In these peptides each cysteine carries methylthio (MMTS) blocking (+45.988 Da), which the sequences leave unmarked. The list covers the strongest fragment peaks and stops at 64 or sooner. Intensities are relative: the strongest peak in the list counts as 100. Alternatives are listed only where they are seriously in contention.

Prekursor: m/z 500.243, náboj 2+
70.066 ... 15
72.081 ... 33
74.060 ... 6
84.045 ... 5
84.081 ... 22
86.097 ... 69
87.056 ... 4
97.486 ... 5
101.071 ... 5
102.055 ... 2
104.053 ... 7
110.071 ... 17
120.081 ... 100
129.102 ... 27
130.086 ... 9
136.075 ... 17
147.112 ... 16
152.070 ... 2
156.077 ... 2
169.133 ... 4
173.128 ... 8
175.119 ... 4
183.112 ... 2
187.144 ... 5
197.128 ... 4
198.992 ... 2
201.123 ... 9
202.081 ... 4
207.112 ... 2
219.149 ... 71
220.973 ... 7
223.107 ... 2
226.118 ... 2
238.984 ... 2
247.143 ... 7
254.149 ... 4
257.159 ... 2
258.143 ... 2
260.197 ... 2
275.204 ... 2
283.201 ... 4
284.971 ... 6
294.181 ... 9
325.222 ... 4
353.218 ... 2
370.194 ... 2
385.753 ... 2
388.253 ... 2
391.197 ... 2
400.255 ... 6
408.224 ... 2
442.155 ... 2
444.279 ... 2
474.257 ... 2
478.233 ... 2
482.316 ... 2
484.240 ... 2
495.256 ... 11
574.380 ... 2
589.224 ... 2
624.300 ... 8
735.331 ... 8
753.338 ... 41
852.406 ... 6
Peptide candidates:
* FVEESNFK (firm)
Modifications: none
Elemental formula: C46H66N10O15
Calculated mass: 998.4709 Da
Backbone bonds with an ion: 7 of 7
Source protein: Folic acid synthesis protein FOL1 (FOL1, P53848)
Organism: Saccharomyces cerevisiae
Order not shown by the fragments: none
Fragment annotation: 120.081 = imm F, 219.149 = a2, 753.338 = y6, 72.081 = imm V, 129.102 = y1-H2O, 84.081 = imm K-NH3, 147.112 = y1, 495.256 = y4, 130.086 = y1-NH3, 294.181 = y2, 624.300 = y5, 735.331 = y6-H2O, 247.143 = b2, 852.406 = y7, 84.045 = imm E-H2O, 87.056 = imm N, 202.081 = int SN, 478.233 = y4-NH3, 102.055 = imm E, 408.224 = y3, 391.197 = y3-NH3

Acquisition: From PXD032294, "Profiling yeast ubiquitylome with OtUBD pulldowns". The sample comes from Saccharomyces cerevisiae. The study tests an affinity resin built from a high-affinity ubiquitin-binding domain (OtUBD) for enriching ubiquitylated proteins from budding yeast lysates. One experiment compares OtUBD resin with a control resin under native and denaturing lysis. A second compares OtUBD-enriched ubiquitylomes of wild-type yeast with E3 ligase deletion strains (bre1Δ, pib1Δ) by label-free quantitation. The sample: material: whole cell lysate, affinity pulldown eluate; medium: YPD; time: mid-exponential phase. The sample was digested using trypsin. These spectra were measured on Q Exactive.